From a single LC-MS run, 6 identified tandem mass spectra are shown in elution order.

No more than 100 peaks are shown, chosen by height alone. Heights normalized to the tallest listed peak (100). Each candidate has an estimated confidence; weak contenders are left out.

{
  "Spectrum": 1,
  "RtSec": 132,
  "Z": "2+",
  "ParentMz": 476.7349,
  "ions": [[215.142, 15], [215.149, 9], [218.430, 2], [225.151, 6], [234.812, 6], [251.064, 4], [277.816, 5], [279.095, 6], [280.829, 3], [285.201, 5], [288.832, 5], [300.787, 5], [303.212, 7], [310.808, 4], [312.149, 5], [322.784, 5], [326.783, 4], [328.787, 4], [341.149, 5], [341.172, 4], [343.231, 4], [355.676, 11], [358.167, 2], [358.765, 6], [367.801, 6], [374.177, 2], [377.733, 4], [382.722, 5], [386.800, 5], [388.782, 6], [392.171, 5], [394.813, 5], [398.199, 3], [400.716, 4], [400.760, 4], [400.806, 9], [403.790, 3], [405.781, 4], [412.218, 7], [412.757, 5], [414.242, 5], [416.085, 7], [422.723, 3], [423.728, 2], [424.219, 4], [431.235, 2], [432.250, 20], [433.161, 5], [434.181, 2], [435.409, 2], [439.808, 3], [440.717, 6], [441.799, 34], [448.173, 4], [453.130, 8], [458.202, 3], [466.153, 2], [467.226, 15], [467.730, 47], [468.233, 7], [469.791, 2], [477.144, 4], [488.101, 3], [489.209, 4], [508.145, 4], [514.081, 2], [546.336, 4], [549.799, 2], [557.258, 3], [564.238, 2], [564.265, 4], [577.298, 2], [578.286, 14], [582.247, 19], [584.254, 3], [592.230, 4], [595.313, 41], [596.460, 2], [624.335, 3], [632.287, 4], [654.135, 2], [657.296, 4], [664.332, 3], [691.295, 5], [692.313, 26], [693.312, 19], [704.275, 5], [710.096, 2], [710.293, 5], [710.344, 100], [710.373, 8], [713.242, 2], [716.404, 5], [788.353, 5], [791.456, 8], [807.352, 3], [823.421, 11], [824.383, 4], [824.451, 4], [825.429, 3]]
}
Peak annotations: 303.212 (y2 +RK) | 432.250 (y3 +E) | 595.313 (y4 +Y) | 710.344 (y5 +D) | 355.676 (y5^2+) | 823.421 (y6 +L) | 412.218 (y6^2+) | 358.167 (b3 +ELD) | 285.201 (y2-18) | 414.242 (y3-18) | 577.298 (y4-18) | 578.286 (y4-17) | 788.353 (b6-18) | 215.142 (a2) | 467.730 (precursor-18^2+) | 279.095 (int. DY) | 564.238 (int. DYER) | 468.233 (precursor-18^2+ M+1)
Peptide candidates:
  ELDYERK, high
Mods: none
Formula: C41H65N11O15
Calculated monoisotopic mass: 951.4662 Da
Error: -11.4 ppm
Backbone bonds with an ion: 5 of 6
Organism: Bos taurus

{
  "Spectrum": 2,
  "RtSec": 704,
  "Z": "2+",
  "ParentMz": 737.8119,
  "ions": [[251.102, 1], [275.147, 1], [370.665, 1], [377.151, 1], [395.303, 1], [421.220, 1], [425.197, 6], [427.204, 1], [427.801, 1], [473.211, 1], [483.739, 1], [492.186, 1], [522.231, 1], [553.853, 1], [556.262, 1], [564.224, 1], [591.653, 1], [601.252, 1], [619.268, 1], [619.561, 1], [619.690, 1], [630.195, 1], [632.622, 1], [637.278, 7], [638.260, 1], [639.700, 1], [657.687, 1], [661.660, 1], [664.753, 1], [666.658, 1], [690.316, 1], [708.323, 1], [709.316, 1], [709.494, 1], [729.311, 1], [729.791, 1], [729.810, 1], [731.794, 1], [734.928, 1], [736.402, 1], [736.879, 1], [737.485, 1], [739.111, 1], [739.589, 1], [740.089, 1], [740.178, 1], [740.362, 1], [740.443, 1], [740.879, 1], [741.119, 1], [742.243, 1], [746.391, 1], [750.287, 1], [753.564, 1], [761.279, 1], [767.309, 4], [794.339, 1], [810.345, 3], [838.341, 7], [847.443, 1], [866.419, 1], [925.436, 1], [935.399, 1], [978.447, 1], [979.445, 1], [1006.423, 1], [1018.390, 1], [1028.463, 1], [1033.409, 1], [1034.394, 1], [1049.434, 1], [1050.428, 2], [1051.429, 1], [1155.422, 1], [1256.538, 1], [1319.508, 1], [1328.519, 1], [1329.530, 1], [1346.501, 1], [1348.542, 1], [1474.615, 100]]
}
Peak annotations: 425.197 (y3 +YDK) | 637.278 (y5 +PD) | 708.323 (y6 +A) | 421.220 (b3 +RYT) | 638.260 (b5 +C(+57.02)G) | 767.309 (b6 +E) | 838.341 (b7 +A) | 935.399 (b8 +P) | 1050.428 (b9 +D) | 1328.519 (b11 +YD) | 664.753 (b11^2+) | 619.268 (y5-18) | 564.224 (b4-17) | 750.287 (b6-17) | 1033.409 (b9-17) | 810.345 (a7) | 729.311 (precursor-17^2+) | 1474.615 (precursor) | 729.810 (precursor-17^2+ M+1) | 1051.429 (b9 M+1)
Peptide candidates:
  RYTC(+57.02)GEAPDYDK, fairly high
Mods: carbamidomethylation on C4
Formula: C62H91N17O23S
Calculated monoisotopic mass: 1473.6194 Da
Error: -6.9 ppm
Backbone bonds with an ion: 7 of 11
Organism: Bos taurus

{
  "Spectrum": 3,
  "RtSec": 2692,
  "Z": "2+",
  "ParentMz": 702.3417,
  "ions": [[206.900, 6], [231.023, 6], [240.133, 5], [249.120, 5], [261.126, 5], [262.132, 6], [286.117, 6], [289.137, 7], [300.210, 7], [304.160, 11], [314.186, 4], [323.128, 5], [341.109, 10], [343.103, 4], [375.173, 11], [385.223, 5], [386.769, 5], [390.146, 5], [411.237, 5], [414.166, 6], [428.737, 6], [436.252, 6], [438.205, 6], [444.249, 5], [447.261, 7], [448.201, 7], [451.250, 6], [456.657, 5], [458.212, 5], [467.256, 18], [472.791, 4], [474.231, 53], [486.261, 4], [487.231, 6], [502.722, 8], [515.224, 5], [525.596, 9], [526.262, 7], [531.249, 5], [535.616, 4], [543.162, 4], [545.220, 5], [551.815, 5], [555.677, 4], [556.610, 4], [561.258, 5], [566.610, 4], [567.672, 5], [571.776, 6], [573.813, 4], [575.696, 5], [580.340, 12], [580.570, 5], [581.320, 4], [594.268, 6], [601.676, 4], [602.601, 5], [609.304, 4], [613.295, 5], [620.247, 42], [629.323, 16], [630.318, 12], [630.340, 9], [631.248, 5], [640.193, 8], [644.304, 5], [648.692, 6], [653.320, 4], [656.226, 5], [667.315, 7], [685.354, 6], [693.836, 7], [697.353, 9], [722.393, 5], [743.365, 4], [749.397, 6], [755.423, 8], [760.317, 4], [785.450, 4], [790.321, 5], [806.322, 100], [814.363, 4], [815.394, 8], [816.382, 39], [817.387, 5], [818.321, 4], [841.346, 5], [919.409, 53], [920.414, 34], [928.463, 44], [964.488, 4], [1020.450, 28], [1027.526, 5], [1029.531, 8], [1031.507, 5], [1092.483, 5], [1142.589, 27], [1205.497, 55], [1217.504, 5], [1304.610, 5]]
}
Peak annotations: 448.201 (y4) | 620.247 (y6 +GD) | 806.322 (y7 +W) | 919.409 (y8 +L) | 1020.450 (y9 +T) | 1304.610 (y12 +VNA) | 545.220 (y5-18) | 594.268 (y11-18^2+) | 467.256 (b5-18) | 580.340 (b6-18) | 581.320 (b6-17) | 693.836 (precursor-17^2+) | 920.414 (y8 M+1)
Peptide candidates:
  VVNATLWGDDADK, high
Mods: none
Formula: C61H94N16O22
Calculated monoisotopic mass: 1402.6729 Da
Error: -2.9 ppm
Backbone bonds with an ion: 6 of 12
Organism: Bos taurus

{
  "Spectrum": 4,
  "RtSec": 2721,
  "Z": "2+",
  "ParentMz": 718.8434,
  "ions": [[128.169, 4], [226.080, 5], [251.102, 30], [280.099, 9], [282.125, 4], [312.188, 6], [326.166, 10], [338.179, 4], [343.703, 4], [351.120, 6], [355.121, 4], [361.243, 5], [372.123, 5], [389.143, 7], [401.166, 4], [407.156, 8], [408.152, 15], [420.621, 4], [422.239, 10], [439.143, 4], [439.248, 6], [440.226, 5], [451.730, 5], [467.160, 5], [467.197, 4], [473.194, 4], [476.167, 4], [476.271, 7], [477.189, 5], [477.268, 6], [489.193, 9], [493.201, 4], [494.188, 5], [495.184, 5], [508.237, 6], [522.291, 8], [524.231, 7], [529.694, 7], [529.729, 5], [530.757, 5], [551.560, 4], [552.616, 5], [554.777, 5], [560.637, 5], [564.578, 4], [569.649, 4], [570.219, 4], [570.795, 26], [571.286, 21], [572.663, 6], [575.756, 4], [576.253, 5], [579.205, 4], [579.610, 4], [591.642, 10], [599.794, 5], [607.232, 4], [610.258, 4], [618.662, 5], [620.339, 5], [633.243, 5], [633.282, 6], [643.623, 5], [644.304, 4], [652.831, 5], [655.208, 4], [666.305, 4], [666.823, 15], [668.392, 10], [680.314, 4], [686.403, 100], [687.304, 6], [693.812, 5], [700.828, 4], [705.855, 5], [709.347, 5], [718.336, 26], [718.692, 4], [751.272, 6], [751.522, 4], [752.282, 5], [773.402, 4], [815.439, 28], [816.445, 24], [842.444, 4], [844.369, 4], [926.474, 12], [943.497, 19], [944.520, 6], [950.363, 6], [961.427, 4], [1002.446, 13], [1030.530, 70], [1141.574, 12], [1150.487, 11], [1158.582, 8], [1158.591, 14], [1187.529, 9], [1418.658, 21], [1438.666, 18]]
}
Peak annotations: 361.243 (y3 +LTK) | 476.271 (y4 +D) | 686.403 (y6 +PL) | 343.703 (y6^2+) | 815.439 (y7 +E) | 943.497 (y8 +Q) | 1030.530 (y9 +S) | 1158.591 (y10 +Q) | 407.156 (b3 +DYQ) | 494.188 (b4 +S) | 751.272 (b6 +QE) | 961.427 (b8 +PL) | 668.392 (y6-18) | 926.474 (y8-17) | 1141.574 (y10-17) | 570.795 (y10-18^2+) | 571.286 (y10-17^2+) | 652.831 (y11-17^2+) | 389.143 (b3-18) | 476.167 (b4-18) | 251.102 (a2) | 326.166 (int. PLD) | 473.194 (int. QSQE) | 752.282 (b6 M+1) | 816.445 (y7 M+1)
Peptide candidates:
  DYQSQEPLDLTK, high
Mods: none
Formula: C62H97N15O24
Calculated monoisotopic mass: 1435.6831 Da
Error: -7.5 ppm
Backbone bonds with an ion: 7 of 11
Organism: Bos taurus

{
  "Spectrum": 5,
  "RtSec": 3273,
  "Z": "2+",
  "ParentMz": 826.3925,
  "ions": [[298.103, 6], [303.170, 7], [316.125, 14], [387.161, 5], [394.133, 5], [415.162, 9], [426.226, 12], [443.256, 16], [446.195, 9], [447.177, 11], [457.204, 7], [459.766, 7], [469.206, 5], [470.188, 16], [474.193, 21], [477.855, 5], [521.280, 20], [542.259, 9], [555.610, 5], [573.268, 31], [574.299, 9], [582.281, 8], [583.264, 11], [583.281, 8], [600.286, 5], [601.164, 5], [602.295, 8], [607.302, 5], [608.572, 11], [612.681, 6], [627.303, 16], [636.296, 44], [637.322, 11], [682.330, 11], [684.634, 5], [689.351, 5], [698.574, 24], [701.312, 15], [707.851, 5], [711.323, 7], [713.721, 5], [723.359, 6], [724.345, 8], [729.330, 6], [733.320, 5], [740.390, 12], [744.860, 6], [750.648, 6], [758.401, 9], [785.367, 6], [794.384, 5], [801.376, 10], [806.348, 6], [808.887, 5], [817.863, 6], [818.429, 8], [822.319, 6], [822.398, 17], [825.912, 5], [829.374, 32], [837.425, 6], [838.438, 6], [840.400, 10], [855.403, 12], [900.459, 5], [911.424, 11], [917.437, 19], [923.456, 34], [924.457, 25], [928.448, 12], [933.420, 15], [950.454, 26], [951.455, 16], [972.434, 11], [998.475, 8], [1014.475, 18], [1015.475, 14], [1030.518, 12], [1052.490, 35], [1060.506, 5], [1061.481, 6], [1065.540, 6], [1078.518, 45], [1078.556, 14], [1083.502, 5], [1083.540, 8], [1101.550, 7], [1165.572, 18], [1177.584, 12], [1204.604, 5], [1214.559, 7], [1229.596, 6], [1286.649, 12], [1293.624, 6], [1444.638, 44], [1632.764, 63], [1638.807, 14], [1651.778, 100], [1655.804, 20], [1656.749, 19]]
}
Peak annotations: 303.170 (y2 +QR) | 521.280 (y4 +AF) | 636.296 (y5 +D) | 923.456 (y8 +STV) | 1052.490 (y9 +E) | 1165.572 (y10 +L) | 583.281 (y10^2+) | 1293.624 (y12 +AG) | 600.286 (b6) | 729.330 (b7 +E) | 917.437 (b9 +ST) | 818.429 (y7-18) | 574.299 (y10-18^2+) | 1204.604 (y11-18) | 469.206 (b5-18) | 470.188 (b5-17) | 582.281 (b6-18) | 583.264 (b6-17) | 711.323 (b7-18) | 998.475 (b10-18) | 817.863 (precursor-17^2+) | 1651.778 (precursor) | 924.457 (y8 M+1)
Peptide candidates:
  QTEAGLESTVDAFQR, fairly high
Mods: none
Formula: C69H110N20O27
Calculated monoisotopic mass: 1650.7849 Da
Error: -8.8 ppm
Backbone bonds with an ion: 8 of 14
Organism: Bos taurus
Apparently also in the isolation window: ASEWVQQVSGLM(+15.99)DGK/2 at m/z 825.89, with 474.193 (b4) | 822.398 (y8) | 829.374 (b7) | 928.448 (b8) | 950.454 (y9) | 1015.475 (b9) | 1177.584 (y11)

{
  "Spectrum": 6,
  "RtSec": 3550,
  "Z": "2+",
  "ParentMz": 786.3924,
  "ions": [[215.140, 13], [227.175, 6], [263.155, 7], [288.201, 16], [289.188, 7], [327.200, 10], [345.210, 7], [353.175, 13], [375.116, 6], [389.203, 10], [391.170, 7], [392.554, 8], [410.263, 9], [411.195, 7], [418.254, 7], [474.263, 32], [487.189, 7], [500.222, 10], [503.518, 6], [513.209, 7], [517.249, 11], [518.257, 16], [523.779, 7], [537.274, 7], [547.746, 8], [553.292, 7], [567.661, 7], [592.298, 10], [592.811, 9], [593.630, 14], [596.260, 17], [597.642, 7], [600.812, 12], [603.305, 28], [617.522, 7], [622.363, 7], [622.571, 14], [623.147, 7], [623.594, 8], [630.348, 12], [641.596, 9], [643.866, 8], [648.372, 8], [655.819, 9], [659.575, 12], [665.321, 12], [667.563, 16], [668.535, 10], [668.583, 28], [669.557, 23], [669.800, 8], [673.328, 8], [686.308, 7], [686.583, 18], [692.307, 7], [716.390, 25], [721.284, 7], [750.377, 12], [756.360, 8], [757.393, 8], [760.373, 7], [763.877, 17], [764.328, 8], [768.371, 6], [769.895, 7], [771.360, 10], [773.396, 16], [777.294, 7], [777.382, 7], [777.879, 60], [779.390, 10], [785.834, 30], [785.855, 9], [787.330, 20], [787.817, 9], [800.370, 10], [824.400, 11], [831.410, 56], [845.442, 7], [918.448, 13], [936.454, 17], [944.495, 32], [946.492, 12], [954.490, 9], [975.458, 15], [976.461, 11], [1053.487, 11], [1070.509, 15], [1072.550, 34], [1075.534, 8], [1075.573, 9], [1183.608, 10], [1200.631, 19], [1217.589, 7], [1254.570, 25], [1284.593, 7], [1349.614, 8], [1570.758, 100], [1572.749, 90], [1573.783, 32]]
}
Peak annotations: 288.201 (y2 +LR) | 474.263 (y4 +GE) | 603.305 (y5 +E) | 716.390 (y6 +L) | 831.410 (y7 +D) | 944.495 (y8 +L) | 1072.550 (y9 +Q) | 1200.631 (y10 +Q) | 600.812 (y10^2+) | 665.321 (y11^2+ +E) | 500.222 (b4) | 1284.593 (b11) | 592.298 (y10-17^2+) | 215.140 (a2) | 777.382 (precursor-18^2+) | 777.879 (precursor-17^2+)
Peptide candidates:
  LEEQQLDLEGELR, high
Mods: none
Formula: C66H110N18O26
Calculated monoisotopic mass: 1570.7839 Da
Error: -8.7 ppm
Backbone bonds with an ion: 9 of 12
Organism: Bos taurus

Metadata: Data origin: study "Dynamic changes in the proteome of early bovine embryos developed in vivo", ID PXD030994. Sample species: Bos taurus. Sample conditions: strain: Holstein (donor dams); material: pooled embryos; setting: developed in vivo; time: blastocyst. Protein cleavage by trypsin. Tandem mass spectra were obtained on timsTOF Pro.